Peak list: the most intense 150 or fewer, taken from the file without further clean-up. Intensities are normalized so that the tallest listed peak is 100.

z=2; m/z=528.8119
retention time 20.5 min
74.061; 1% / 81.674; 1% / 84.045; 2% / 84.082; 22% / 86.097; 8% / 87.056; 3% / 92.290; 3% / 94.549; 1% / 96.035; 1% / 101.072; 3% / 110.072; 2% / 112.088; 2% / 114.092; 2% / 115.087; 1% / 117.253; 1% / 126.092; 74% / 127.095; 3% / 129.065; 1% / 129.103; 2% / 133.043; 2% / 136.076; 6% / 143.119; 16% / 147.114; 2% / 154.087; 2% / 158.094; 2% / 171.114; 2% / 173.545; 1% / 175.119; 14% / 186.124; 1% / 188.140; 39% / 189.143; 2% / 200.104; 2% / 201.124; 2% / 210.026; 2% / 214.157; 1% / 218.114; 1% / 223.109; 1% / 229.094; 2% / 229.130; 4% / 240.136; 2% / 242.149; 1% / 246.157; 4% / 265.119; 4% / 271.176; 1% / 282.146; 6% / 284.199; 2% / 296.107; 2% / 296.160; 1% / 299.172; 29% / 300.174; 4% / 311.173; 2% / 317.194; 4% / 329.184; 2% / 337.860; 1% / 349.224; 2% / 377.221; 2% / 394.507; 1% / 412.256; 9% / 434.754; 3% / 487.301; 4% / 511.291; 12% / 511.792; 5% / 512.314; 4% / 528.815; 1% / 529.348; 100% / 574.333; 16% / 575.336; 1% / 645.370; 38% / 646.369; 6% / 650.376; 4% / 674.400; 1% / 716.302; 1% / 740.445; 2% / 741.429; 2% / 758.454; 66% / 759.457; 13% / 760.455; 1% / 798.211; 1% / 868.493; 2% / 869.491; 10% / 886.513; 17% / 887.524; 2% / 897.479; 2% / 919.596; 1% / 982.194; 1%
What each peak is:
  84.045 Imm-Q-NH3
  86.097 Imm-L/I
  87.056 Imm-N
  101.072 Imm-Q
  112.088 Imm-R-NH3
  158.094 y1-NH3
  175.119 y1
  271.176 a3
  282.146 b3-NH3
  284.199 int. AIV
  299.172 b3
  300.174 b3+i
  412.256 b4
  528.815 parent^2
  645.370 y6
  646.369 y6+i
  740.445 y7-H2O
  741.429 y7-NH3
  758.454 y7
  759.457 y7+i
  760.455 y7+2i
Top candidate: LNAIVGVQSR (85%)
Chemical formula: C45H81N15O14
Monoisotopic mass: 1055.6087 Da
Matched intensity: 34%
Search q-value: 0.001
From protein: Uncharacterized protein (FUG_LOCUS18843, A0A679P2Z0)
Neutral mass: 1055.609 Da

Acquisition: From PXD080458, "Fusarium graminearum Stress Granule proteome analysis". Sample origin: Fusarium graminearum. Experimental condition: extract: stress granule-enriched fraction. Protein cleavage by trypsin. Spectra from Q Exactive.